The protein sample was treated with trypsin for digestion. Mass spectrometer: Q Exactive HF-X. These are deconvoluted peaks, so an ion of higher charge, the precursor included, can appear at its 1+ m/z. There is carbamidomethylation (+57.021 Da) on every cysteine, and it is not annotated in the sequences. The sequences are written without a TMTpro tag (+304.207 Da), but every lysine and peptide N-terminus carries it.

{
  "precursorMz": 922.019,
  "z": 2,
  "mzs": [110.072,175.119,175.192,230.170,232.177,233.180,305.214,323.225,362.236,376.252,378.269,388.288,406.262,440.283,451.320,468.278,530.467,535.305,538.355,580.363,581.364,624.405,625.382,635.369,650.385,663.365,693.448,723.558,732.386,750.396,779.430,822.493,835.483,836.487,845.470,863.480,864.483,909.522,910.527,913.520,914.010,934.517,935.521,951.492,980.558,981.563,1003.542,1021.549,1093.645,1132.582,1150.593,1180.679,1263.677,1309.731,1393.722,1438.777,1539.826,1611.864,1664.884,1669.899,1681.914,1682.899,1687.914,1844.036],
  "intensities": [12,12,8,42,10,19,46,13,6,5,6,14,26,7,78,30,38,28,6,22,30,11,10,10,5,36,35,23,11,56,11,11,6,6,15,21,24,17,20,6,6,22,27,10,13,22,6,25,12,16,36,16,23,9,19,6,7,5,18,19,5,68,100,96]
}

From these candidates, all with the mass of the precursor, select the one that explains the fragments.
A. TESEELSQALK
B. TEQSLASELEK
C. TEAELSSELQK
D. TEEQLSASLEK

Answer: B
Series b and y, matched ions: 3 for A, 17 for B, 3 for C and 7 for D.

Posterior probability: 99%
Annotated peaks:
* 451.320 = y1
* 750.396 = b4
* 305.214 = tag ion
* 663.365 = b3
* 1150.593 = b8
* 693.448 = y3
* 535.305 = b2
* 406.262 = b1
* 1021.549 = b7
* 1263.677 = b9
* 580.363 = y2
* 934.517 = b6
* 863.480 = b5
* 909.522 = y5
* 1132.582 = b8-H2O
* 1180.679 = y8
* 845.470 = b5-H2O
* 980.558 = y6
* 1093.645 = y7
* 732.386 = b4-H2O
* 822.493 = y4
* 635.369 = a3
* 1003.542 = b7-H2O
* 378.269 = a1
* 835.483 = a5